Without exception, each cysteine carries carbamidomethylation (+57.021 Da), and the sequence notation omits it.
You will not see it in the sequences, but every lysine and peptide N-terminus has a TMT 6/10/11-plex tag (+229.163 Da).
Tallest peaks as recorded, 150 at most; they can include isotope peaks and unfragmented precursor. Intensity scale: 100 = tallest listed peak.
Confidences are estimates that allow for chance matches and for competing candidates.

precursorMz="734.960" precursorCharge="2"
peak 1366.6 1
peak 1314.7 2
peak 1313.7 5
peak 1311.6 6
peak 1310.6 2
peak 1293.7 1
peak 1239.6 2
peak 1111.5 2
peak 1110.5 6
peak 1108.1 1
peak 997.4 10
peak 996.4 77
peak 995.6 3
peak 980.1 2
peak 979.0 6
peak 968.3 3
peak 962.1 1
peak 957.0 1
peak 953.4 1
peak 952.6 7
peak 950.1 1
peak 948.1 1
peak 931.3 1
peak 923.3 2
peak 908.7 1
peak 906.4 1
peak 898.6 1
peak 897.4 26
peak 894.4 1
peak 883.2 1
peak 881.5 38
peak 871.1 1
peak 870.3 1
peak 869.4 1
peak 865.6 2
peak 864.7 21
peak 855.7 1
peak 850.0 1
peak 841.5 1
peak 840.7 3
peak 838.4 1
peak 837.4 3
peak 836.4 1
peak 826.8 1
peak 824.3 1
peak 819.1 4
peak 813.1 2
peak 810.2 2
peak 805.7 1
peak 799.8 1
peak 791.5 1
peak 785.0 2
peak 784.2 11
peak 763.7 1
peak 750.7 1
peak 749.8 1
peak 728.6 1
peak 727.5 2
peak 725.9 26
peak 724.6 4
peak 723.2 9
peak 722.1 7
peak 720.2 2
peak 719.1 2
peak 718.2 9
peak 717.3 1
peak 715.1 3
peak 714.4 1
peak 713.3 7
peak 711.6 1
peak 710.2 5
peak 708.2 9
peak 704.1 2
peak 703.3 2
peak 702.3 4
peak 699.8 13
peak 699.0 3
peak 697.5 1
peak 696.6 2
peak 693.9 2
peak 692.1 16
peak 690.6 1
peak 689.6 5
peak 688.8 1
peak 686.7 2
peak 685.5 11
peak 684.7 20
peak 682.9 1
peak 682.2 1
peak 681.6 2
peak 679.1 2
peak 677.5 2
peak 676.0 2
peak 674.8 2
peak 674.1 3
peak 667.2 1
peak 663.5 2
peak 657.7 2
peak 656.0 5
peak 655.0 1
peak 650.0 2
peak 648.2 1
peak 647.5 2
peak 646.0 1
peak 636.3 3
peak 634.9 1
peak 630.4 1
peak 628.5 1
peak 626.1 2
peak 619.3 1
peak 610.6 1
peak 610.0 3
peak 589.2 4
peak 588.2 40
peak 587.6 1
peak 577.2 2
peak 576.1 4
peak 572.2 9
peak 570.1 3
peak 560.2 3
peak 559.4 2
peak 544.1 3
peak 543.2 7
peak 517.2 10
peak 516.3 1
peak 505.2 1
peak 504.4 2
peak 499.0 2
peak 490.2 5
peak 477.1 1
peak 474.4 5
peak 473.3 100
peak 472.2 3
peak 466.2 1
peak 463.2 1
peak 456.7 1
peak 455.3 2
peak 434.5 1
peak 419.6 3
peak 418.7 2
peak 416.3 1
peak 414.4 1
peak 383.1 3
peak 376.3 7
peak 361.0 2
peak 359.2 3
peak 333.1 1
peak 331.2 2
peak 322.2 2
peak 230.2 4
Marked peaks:
376.3  y1
473.3  y2
572.2  y3
881.5  y6
952.6  y7
1110.5  y9
517.2  b3
588.2  b4
897.4  b7
996.4  b8
570.1  b4-18
560.2  a4
784.2  b6 or y5
725.9  prec-18^2
474.4  y2 isotope
589.2  b4 isotope
898.6  b7 isotope
997.4  b8 isotope
1111.5  y9 isotope
Sequence: EGTAPVLVPK
Confidence: 0.99
Modified residues: only the fixed ones | Calculated mass: 1467.9067 Da | From protein: Voltage-dependent N-type calcium channel subunit alpha-1B (Cacna1b, O55017) | Protein positions: 939-948 | Observed mass: 1467.905 Da | Order not shown by the fragments: G2-T3, P5-L7

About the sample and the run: The sample was taken from Mus musculus. Proteins were subjected to digestion with trypsin. Note that fragmentation was by CID. The fragment scans are low resolution (about ±0.5 m/z).